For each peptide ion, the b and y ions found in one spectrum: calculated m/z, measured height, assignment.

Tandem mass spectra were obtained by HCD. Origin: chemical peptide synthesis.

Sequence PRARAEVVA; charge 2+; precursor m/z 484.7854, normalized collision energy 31
341.193/100 "b6^2"
440.262/65 "b8^2"
390.727/43 "b7^2"
189.123/29 "y2"
715.410/28 "y7"
436.259/16 "y8^2"
254.161/14 "b2"
241.153/8 "b4^2"
780.448/8 "b7"
276.672/4 "b5^2"
644.373/3 "y6"

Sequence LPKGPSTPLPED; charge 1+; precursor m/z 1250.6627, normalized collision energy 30
681.393/100 "b7"
891.530/82 "b9"
360.140/44 "y3"
912.431/43 "y9"
1040.526/39 "y10"
570.277/32 "y5"
1137.579/25 "y11"
1117.625/20 "b11"
778.446/18 "b8"
855.409/15 "y8"
580.345/14 "b6"
396.261/10 "b4"
671.325/6 "y6"

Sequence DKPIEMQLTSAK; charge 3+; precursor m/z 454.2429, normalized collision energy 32
147.113/100 "y1"
406.230/37 "y4"
519.314/34 "y5"
305.182/28 "y3"
218.150/18 "y2"
583.309/16 "b5"
647.372/14 "y6"
244.129/10 "b2"
341.182/9 "b3"
778.413/6 "y7"
907.455/5 "y8"

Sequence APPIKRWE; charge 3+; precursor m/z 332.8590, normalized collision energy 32
618.336/100 "y4"
731.420/72 "y5"
414.740/59 "y6^2"
828.473/45 "y6"
490.241/12 "y3"
463.266/9 "y7^2"
169.097/6 "b2"
366.214/6 "y5^2"
148.060/3 "y1"
334.140/2 "y2"
309.672/1 "y4^2"